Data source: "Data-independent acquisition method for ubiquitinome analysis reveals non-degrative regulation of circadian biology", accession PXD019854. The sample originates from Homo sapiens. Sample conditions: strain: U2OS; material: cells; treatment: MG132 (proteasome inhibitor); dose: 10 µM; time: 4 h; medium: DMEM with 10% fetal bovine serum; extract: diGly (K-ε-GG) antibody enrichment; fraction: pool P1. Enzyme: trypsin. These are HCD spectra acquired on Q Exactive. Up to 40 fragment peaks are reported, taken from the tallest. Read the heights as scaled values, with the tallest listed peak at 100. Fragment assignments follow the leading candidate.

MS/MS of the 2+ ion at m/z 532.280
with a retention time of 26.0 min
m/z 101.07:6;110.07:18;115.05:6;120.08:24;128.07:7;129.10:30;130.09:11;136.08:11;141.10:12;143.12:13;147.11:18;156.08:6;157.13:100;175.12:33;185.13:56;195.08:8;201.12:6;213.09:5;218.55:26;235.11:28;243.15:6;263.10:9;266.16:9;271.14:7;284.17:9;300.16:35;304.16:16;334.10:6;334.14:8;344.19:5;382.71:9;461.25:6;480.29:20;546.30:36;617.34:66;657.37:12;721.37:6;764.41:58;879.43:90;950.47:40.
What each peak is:
157.13 a2+
879.43 y6+
617.34 y4+
764.41 y5+
185.13 b2+
950.47 y7+
546.30 y3+
300.16 b3+
175.12 y1+
235.11 internal-DF-CO
120.08 F immonium
304.16 y2+
382.71 y5++
263.10 internal-DF
334.14 internal-ADF
461.25 internal-FAK[GG]
Proposed peptide: LADFAK[GG]ER
Posterior probability: 0.99
Modified residues: a diglycine remnant of ubiquitin on K6; Chemical formula: C46H74N14O15; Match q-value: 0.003; Source protein: Adenylosuccinate lyase (ADSL, P30566); Position in protein: 142-149; Protein's organism: Homo sapiens; Precursor neutral mass: 1062.545 Da; Stretches of unproven order: none